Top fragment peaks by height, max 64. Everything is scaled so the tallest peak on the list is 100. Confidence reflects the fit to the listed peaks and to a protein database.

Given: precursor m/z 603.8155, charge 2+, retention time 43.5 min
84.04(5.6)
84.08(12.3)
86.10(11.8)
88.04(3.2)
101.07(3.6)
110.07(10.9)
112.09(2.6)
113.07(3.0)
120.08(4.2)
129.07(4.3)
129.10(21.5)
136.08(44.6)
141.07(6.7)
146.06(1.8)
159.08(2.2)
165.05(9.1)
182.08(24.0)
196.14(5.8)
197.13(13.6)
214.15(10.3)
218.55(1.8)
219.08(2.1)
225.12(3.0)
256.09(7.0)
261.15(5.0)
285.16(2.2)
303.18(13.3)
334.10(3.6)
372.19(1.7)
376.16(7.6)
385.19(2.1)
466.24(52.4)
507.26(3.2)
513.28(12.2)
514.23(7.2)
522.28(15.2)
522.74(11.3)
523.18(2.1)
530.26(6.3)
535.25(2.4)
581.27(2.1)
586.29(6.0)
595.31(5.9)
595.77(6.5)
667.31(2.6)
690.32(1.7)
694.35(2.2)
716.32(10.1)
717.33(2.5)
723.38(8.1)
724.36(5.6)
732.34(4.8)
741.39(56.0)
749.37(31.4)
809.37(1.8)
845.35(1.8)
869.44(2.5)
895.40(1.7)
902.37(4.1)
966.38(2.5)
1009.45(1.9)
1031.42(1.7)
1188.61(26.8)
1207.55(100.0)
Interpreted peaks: 182.08 [y1] | 466.24 [y3] | 581.27 [y4] | 694.35 [y5] | 809.37 [y6] | 513.28 [b4] | 741.39 [b6] | 869.44 [b7] | 225.12 [b2-NH3] | 723.38 [b6-H2O] | 724.36 [b6-NH3] | 101.07 [a1] | 214.15 [a2] | 595.31 [prec-NH3 2+] | 84.04 [imm. Q-NH3] | 86.10 [imm. L/I] | 88.04 [imm. D] | 112.09 [imm. R-NH3] | 136.08 [imm. Y]
Best hit: QLRDLDQRY
Confidence in the match: firm
Chemical formula: C51H83N17O17
Calculated mass: 1205.6153 Da
Precursor mass error: +1.0 ppm
Matched intensity: 39%
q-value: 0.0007
Species: Homo sapiens
Measured neutral mass: 1205.616 Da

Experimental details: organism=Homo sapiens. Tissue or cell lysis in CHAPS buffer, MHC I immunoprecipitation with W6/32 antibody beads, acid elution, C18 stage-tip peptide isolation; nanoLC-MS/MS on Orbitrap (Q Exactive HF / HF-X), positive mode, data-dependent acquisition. No protease was added before measurement.